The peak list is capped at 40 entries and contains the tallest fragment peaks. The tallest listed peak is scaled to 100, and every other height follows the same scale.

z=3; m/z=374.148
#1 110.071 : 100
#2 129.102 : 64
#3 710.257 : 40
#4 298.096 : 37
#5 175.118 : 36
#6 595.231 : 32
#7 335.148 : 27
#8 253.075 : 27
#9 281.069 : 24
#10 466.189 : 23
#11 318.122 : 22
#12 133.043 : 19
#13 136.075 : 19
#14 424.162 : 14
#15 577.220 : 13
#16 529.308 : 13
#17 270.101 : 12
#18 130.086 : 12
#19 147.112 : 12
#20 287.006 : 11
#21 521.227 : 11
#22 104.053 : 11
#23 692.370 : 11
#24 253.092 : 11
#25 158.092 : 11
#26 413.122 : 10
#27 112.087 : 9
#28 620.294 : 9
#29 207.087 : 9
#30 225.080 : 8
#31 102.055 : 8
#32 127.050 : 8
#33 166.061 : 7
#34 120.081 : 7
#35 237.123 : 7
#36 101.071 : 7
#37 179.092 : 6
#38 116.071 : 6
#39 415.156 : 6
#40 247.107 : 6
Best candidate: LC(cam)HN(deam)EMC(cam)R
P(correct): 0.99
Modifications: carbamidomethylation on C2, deamidation on N4 and carbamidomethylation on C7
Chemical formula: C42H69N15O15S3
Monoisotopic mass: 1119.4260 Da
Intensity explained: 61%
Cleavages seen: 6 of 7
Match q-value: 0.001
Species: Rattus norvegicus
Measured neutral mass: 1119.422 Da
Labelled peaks: 102.055 imm(E), 104.053 imm(M), 110.071 imm(H), 112.087 imm(R-NH3), 133.043 imm(C(cam)), 158.092 y1-NH3+, 175.118 y1+, 253.092 int HN(deam), 270.101 int C(cam)H-CO, 298.096 int C(cam)H, 318.122 y2-NH3+, 335.148 y2+, 413.122 int C(cam)HN(deam), 415.156 y6-H2O++, 424.162 y6++, 466.189 y3+, 577.220 y4-H2O+, 595.231 y4+, 710.257 y5+

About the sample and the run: The sample analysed here came from Rattus norvegicus. Sample details: method: nanoLC-MS/MS, data-dependent acquisition, label-free. Enzyme: trypsin.